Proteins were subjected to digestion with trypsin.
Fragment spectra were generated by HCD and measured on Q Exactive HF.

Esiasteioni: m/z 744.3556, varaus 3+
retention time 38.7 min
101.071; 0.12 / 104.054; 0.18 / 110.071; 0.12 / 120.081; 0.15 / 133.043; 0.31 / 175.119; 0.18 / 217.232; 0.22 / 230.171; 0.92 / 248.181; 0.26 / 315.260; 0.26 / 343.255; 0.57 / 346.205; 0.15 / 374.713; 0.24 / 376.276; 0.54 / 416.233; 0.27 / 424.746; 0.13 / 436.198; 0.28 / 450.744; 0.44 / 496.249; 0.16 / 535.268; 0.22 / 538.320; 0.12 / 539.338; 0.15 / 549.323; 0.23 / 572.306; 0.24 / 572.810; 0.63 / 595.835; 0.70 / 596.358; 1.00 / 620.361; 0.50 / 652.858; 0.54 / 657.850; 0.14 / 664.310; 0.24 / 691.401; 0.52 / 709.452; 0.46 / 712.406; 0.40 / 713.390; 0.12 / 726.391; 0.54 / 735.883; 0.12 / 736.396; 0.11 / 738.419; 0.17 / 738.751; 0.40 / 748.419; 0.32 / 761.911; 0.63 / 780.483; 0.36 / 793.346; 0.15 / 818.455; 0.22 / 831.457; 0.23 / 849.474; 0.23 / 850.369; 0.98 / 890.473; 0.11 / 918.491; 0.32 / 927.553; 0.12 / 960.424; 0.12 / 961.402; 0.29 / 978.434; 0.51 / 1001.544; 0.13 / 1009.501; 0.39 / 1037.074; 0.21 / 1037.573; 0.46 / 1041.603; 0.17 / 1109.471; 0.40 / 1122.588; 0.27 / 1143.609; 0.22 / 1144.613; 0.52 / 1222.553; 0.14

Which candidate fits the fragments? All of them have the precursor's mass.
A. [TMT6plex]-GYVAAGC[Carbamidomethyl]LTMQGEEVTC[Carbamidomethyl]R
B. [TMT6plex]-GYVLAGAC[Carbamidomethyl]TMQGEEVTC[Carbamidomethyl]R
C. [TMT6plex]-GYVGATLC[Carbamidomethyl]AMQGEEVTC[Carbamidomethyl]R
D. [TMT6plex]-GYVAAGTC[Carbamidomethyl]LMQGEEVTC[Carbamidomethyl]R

D.

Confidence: almost certain, 99%
Annotated peaks:
101.071: immonium Q
104.054: immonium M
133.043: immonium C(cam)
175.119: y1
230.171: intact tag
436.198: y3
535.268: y4
549.323: b3
620.361: b4
664.310: y5
691.401: b5
748.419: b6
793.346: y6
831.457: b7-H2O
849.474: b7
850.369: y7
960.424: y8-H2O
961.402: y8-NH3
978.434: y8
1009.501: b8
1109.471: y9
1122.588: b9
1222.553: y10